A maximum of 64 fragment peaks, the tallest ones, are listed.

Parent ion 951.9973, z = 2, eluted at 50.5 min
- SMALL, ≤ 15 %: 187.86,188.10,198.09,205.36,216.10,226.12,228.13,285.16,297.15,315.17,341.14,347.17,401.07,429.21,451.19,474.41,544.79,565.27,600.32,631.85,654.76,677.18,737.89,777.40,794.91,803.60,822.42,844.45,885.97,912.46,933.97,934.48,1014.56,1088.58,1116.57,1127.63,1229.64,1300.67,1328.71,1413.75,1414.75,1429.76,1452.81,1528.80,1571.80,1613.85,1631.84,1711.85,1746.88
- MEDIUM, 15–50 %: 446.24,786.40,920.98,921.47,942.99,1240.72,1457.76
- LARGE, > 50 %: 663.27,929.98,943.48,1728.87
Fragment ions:
y3: 347.17
y4: 446.24
y10: 1014.56
y11: 1127.63
y12: 1240.72
y14++: 737.89
y15++: 794.91
y16++: 844.45
b2: 216.10
b3: 315.17
b4: 429.21
b6: 663.27
b11: 1116.57
b12: 1229.64
b13: 1328.71
b14: 1457.76
b16: 1613.85
b17: 1728.87
y15-NH3: 1571.80
y15-NH3++: 786.40
y17-H2O++: 885.97
b2-H2O: 198.09
b3-H2O: 297.15
b17-NH3: 1711.85
a2: 188.10
a14: 1429.76
parent-H2O++: 942.99
parent-NH3++: 943.48
int. IGG: 228.13
Top candidate: NTVNPDIIGGLIVEVGDR with a sodium ion in place of a proton (+21.982 Da); the site is not settled (probable)

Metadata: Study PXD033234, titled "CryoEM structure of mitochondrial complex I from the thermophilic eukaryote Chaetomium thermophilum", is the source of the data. The origin of the sample is Thermochaetoides thermophila. Experimental condition: material: purified mitochondrial complex I. The sample was digested using trypsin. MS instrument: Orbitrap Fusion Lumos | fragmentation: HCD.